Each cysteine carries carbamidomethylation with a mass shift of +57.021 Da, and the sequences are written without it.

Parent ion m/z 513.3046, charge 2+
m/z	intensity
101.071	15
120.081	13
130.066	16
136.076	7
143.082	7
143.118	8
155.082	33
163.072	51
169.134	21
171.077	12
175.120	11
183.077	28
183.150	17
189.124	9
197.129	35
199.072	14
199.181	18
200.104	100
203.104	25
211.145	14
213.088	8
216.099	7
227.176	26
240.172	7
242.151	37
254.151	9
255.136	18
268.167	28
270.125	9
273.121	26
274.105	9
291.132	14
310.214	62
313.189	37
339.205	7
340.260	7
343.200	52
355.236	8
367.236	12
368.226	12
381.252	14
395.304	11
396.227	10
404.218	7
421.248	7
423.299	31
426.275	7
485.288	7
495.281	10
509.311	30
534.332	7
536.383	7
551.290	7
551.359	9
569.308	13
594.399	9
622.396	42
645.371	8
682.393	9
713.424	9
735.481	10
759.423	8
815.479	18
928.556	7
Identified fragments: 163.072 -> y2, 291.132 -> y3, 404.218 -> y4, 713.424 -> y7, 200.104 -> b2, 313.189 -> b3, 509.311 -> b5, 622.396 -> b6, 735.481 -> b7, 273.121 -> y3-H2O, 274.105 -> y3-NH3, 183.077 -> b2-NH3, 594.399 -> a6, 310.214 -> int(LPV), 339.205 -> int(QLP), 355.236 -> int(LLQ), 423.299 -> int(LPVL), 551.359 -> int(PVLLQ), 101.071 -> immonium Q
Proposed peptides:
- AQLPVLLQSG: 99%
Formula: C46H80N12O14 | Calculated monoisotopic mass: 1024.5917 Da | Intensity explained: 44% | Backbone bonds with an ion: 6 of 9 | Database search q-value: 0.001 | Protein match: Collagen alpha-1(XXI) chain (COL21A1, Q96P44) | Position in protein: 803-812 | Observed mass: 1024.595 Da | Cleavage: one end was not made by the enzyme | Order not shown by the fragments: A1-Q2, P4-V5, S9-G10

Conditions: Sample source (organism): Homo sapiens. Enzyme: trypsin. For these measurements the instrument was Orbitrap Fusion Lumos and fragmentation was done by HCD.